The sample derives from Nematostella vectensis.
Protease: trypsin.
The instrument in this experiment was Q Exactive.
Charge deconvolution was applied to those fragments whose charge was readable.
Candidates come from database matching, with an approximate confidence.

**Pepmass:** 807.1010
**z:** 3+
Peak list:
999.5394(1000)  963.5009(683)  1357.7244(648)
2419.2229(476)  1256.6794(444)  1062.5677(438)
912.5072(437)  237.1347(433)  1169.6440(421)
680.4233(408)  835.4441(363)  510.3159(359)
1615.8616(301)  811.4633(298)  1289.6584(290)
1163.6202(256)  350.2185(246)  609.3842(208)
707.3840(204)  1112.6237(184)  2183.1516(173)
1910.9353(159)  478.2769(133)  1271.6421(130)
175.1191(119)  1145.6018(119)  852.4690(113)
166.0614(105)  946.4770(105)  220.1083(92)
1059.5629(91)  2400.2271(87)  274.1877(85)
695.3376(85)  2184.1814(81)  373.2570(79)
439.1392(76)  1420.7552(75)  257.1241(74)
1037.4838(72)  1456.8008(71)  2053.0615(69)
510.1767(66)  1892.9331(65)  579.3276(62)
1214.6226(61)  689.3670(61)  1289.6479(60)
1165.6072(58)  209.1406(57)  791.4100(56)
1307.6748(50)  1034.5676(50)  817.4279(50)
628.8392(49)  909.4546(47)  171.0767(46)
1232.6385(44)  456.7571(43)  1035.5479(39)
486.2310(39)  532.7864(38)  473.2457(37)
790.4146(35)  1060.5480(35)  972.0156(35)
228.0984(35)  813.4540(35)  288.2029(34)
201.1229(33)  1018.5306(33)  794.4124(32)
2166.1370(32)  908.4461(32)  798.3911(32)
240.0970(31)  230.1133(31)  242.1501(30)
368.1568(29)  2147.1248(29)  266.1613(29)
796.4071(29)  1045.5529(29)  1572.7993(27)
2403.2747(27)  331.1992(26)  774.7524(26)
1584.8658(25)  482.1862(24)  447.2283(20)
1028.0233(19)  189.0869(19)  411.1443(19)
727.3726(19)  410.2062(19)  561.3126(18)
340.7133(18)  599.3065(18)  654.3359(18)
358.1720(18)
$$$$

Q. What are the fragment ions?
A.
171.0767: int TS-H2O
175.1191: y1
189.0869: int TS
201.1229: int VT
209.1406: a2
230.1133: int QT
237.1347: b2
242.1501: int LQ
257.1241: int QQ
274.1877: y2
340.7133: y6^2
350.2185: b3
358.1720: int QTQ
373.2570: y3
456.7571: y8^2
473.2457: b8-H2O^2
478.2769: b4
486.2310: int QTQQ
510.3159: y4
561.3126: b5-H2O
579.3276: b5
609.3842: y5
628.8392: y12^2
654.3359: b12^2
680.4233: y6
689.3670: b6-H2O
707.3840: b6
796.4071: b15-NH3^2
811.4633: y7
817.4279: b7-H2O
835.4441: b7
912.5072: y8
946.4770: b8-NH3
963.5009: b8
999.5394: y9
1035.5479: y19^2
1045.5529: b9-NH3
1062.5677: b9
1112.6237: y10
1145.6018: b10-H2O
1163.6202: b10
1169.6440: y11
1232.6385: b11-H2O
1256.6794: y12
1289.6584: b12-H2O
1307.6748: b12
1357.7244: y13
1420.7552: b13
1456.8008: y14
1584.8658: y15
1892.9331: b18-NH3
2053.0615: y19-NH3
2166.1370: y20-NH3
2183.1516: y20

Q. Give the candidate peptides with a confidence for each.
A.
#1 VHLQTQQQVTSGLSTMAVHVVR, 99%